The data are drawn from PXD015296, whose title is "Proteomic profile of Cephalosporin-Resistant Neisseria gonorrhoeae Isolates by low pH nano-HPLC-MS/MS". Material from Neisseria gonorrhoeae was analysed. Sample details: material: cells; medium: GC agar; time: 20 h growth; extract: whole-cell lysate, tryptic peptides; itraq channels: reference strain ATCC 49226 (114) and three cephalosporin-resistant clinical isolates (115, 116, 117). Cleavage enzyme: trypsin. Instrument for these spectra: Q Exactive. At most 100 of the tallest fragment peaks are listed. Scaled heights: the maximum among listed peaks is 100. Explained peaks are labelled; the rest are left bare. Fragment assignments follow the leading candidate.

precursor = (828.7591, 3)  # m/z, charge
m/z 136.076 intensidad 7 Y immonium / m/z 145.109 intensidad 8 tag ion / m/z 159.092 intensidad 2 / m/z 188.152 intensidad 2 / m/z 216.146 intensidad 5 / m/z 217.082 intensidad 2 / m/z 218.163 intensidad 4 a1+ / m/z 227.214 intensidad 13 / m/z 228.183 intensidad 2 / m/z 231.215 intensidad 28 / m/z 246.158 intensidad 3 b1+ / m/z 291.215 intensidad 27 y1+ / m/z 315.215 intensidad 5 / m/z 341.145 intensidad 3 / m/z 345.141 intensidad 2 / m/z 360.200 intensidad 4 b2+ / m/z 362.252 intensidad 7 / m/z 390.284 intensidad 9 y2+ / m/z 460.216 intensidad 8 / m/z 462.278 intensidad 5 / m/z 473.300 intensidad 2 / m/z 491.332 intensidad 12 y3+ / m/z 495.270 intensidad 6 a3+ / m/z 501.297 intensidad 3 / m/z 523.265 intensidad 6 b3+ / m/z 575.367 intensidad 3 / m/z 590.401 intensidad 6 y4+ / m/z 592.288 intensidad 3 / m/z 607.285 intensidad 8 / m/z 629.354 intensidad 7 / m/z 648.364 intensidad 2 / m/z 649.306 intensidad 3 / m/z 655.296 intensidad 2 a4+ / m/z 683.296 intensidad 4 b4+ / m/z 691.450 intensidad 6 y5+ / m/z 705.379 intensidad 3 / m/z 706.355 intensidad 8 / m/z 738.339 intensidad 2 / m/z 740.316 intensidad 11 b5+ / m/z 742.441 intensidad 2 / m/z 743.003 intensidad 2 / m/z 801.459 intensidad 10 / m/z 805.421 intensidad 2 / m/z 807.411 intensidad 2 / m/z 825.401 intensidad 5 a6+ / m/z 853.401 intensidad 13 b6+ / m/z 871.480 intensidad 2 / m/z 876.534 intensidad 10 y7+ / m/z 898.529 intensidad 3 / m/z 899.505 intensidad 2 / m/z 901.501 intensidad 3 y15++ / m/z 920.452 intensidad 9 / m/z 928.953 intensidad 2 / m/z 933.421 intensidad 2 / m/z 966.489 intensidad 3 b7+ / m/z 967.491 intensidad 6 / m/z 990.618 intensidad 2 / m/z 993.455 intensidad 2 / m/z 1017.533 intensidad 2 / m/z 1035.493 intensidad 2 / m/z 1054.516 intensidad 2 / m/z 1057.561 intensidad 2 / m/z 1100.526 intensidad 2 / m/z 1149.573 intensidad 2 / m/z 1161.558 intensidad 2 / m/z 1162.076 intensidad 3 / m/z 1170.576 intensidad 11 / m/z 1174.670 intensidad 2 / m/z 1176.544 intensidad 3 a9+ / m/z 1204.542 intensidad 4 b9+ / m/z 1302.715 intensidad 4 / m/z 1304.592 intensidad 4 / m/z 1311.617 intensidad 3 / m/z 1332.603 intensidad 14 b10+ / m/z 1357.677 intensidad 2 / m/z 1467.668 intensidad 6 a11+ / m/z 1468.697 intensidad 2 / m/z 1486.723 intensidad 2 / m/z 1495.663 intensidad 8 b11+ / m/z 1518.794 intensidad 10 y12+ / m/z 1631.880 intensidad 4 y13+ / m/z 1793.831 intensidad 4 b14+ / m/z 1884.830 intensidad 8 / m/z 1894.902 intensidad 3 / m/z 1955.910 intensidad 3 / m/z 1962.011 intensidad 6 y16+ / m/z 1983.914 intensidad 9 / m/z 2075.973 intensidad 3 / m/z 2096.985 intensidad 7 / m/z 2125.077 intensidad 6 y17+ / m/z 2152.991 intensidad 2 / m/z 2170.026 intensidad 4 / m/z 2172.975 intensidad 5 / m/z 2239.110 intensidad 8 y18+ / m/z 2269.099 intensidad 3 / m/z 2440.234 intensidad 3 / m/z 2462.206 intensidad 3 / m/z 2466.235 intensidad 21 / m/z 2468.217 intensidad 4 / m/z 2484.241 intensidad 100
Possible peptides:
* (+144.10)-TNYC(+57.02)GLISEQYLGQTVTVK(+144.10) and a sodium ion in place of a proton (+21.982 Da), position not fixed by the fragments | 90%
Protein match: Aspartate--tRNA(Asp/Asn) ligase (aspS, B4RPA1); Residues: 3-21; Precursor neutral mass: 2483.255 Da